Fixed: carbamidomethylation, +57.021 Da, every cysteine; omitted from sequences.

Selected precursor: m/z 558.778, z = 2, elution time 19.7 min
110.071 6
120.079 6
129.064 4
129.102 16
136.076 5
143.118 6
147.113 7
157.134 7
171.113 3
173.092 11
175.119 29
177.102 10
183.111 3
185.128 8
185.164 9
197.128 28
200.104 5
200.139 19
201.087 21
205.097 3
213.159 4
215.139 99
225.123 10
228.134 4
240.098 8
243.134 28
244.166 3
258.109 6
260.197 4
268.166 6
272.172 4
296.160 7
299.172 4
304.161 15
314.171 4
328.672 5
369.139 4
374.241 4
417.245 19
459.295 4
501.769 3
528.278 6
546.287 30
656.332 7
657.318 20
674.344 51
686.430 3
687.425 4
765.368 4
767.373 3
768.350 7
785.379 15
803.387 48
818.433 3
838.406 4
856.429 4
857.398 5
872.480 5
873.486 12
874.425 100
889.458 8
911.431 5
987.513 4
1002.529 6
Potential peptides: {"ELAEQELER": "confident, 99%"}
Calculated mass: 1115.5459 Da
Matched intensity: 70%
Bond coverage: 8 of 8
Source protein: Plectin (PLEC, A0A3Q1MRS3)
Position in protein: 1855-1863
Protein's organism: Bos taurus
Peak labels: 874.425: y7, 215.139: a2, 674.344: y5, 803.387: y6, 546.287: y4, 175.119: y1, 243.134: b2, 201.087: internal AE, 657.318: y5-NH3, 417.245: y3, 304.161: y2, 785.379: y6-H2O, 173.092: internal AE-CO, 225.123: b2-H2O, 185.128: internal LA, 240.098: internal EQ-H2O, 296.160: b3-H2O, 157.134: internal LA-CO, 656.332: y5-H2O, 258.109: internal EQ, 528.278: y4-H2O, 857.398: y7-NH3, 328.672: y5-H2O++, 314.171: b3, 987.513: y8

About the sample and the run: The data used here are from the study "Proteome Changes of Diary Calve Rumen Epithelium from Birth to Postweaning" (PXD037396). The sample was obtained from Bos taurus. Conditions of this sample: strain: Holstein; material: rumen epithelium. Protease used: trypsin. Measured on Q Exactive HF (HCD).